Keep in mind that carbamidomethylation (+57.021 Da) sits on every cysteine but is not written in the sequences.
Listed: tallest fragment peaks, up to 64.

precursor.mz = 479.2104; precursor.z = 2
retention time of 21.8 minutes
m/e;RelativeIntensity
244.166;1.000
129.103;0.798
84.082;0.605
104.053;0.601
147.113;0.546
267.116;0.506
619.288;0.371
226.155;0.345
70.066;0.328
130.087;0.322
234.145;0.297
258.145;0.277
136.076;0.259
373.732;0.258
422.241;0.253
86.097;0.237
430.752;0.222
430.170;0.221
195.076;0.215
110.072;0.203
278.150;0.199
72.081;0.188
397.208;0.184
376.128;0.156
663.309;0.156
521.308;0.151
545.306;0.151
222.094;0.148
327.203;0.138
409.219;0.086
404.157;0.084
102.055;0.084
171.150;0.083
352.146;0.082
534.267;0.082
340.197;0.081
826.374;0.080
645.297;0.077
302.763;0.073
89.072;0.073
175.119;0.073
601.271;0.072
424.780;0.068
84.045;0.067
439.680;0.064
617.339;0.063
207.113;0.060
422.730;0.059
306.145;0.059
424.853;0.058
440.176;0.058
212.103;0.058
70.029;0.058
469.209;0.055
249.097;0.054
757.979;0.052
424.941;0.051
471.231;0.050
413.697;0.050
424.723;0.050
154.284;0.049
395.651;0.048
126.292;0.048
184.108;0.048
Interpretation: MYEHYSK, 99%
PTMs: none
Calculated mass: 956.4062 Da
Mass error: +0.0 ppm
Intensity explained: 44%
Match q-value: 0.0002
Neutral mass: 956.406 Da
Fragment ions: [(84.05, "E-H2O immonium"), (84.08, "K-NH3 immonium"), (102.06, "E immonium"), (104.05, "M immonium"), (110.07, "H immonium"), (129.10, "y1-H2O+"), (130.09, "y1-NH3+"), (136.08, "Y immonium"), (147.11, "y1+"), (234.15, "y2+"), (267.12, "a2+"), (397.21, "y3+"), (430.17, "int. YEH"), (534.27, "y4+"), (645.30, "y5-H2O+"), (663.31, "y5+"), (826.37, "y6+")]

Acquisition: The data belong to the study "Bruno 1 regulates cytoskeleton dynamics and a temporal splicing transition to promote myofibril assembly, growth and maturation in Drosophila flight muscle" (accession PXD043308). The sample derives from Drosophila melanogaster. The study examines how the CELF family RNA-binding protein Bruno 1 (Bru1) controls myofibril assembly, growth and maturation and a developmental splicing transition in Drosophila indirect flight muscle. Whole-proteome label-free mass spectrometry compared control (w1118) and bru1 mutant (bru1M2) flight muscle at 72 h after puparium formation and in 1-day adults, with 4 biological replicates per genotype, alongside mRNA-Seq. Protein cleavage by trypsin. Tandem mass spectra were obtained on Q Exactive HF by means of HCD fragmentation.